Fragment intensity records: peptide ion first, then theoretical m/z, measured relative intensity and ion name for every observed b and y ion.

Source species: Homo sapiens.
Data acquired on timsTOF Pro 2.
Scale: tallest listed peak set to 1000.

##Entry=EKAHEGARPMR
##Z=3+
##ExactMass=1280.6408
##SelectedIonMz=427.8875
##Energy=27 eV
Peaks
329.182 ... 150 <b3>
408.711 ... 350 <y7^2+>
512.759 ... 1000 <y9^2+>
554.272 ... 288 <b10^2+>
595.283 ... 550 <b5>
816.414 ... 250 <y7>

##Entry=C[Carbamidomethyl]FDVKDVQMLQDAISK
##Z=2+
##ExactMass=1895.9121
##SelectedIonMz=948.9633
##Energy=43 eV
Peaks
347.229 ... 367 <y3>
418.266 ... 1000 <y4>
423.133 ... 835 <b3>
522.202 ... 607 <b4>
533.293 ... 253 <y5>
650.297 ... 570 <b5>
661.352 ... 291 <y6>
864.392 ... 165 <b7>
992.451 ... 633 <b8>
1123.491 ... 139 <b9>
1236.575 ... 709 <b10>
1247.630 ... 658 <y11>
1375.725 ... 583 <y12>
1474.793 ... 709 <y13>

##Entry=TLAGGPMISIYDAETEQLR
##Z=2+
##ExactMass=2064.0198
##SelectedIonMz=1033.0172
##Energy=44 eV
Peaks
286.176 ... 941 <b3>
343.198 ... 776 <b4>
416.262 ... 518 <y3>
545.304 ... 129 <y4>
628.312 ... 271 <b7>
741.396 ... 765 <b8>
828.428 ... 282 <b9>
941.512 ... 141 <b10>
961.458 ... 118 <y8>
1104.576 ... 118 <b11>
1124.522 ... 553 <y9>
1219.603 ... 118 <b12>
1237.606 ... 506 <y10>
1324.638 ... 1000 <y11>
1437.722 ... 600 <y12>

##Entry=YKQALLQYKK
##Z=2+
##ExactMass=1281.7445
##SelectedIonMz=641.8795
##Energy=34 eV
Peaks
275.208 ... 532 <y2>
292.166 ... 922 <b2>
420.224 ... 662 <b3>
438.271 ... 143 <y3>
491.261 ... 325 <b4>
566.330 ... 480 <y4>
604.345 ... 688 <b5>
679.414 ... 688 <y5>
792.498 ... 740 <y6>
863.535 ... 299 <y7>
991.594 ... 1000 <y8>
1119.688 ... 520 <y9>

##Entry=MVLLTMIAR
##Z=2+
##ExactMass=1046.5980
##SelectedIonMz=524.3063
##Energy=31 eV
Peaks
231.116 ... 242 <b2>
246.156 ... 153 <y2>
359.240 ... 471 <y3>
490.281 ... 210 <y4>
591.328 ... 554 <y5>
689.372 ... 210 <b6>
704.412 ... 1000 <y6>
817.496 ... 611 <y7>
916.565 ... 255 <y8>